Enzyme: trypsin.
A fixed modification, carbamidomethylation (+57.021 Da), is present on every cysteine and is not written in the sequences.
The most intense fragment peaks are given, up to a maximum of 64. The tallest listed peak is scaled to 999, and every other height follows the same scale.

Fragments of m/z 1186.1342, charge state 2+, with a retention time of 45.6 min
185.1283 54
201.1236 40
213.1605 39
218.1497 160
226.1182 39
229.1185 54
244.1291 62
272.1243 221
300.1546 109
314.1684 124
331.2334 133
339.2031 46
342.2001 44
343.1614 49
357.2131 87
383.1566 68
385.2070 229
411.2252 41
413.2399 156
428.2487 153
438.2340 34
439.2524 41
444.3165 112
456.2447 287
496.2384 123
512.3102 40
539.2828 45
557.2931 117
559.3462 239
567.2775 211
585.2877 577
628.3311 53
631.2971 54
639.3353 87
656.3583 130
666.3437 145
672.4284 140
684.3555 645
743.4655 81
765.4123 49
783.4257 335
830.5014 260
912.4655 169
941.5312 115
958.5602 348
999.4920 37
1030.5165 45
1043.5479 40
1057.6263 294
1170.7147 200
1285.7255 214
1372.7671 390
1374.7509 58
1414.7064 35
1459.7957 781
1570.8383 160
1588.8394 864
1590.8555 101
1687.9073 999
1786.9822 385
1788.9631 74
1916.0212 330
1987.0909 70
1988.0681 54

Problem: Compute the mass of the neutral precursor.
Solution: M = (m/z − 1.00728) × 2 = 2370.254 Da.

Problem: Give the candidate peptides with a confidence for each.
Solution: N(+0.98)GVLAEVVESSDLVQSAIDLIAK, probability 99%

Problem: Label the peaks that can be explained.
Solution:
m/z 185.1283: LA internal
m/z 201.1236: y2-NH3
m/z 213.1605: VL internal
m/z 218.1497: y2
m/z 229.1185: EV internal
m/z 244.1291: a3
m/z 272.1243: b3
m/z 300.1546: AEV internal
m/z 314.1684: LAE internal
m/z 331.2334: y3
m/z 342.2001: IDL internal
m/z 357.2131: a4
m/z 385.2070: b4
m/z 413.2399: VLAE internal
m/z 428.2487: a5
m/z 438.2340: b5-H2O
m/z 444.3165: y4
m/z 456.2447: b5
m/z 557.2931: a6
m/z 559.3462: y5
m/z 567.2775: b6-H2O
m/z 585.2877: b6
m/z 656.3583: a7
m/z 666.3437: b7-H2O
m/z 672.4284: y6
m/z 684.3555: b7
m/z 743.4655: y7
m/z 765.4123: b8-H2O
m/z 783.4257: b8
m/z 830.5014: y8
m/z 912.4655: b9
m/z 941.5312: y9-NH3
m/z 958.5602: y9
m/z 999.4920: b10
m/z 1057.6263: y10
m/z 1170.7147: y11
m/z 1285.7255: y12
m/z 1372.7671: y13
m/z 1459.7957: y14
m/z 1570.8383: y15-H2O
m/z 1588.8394: y15
m/z 1687.9073: y16
m/z 1786.9822: y17
m/z 1916.0212: y18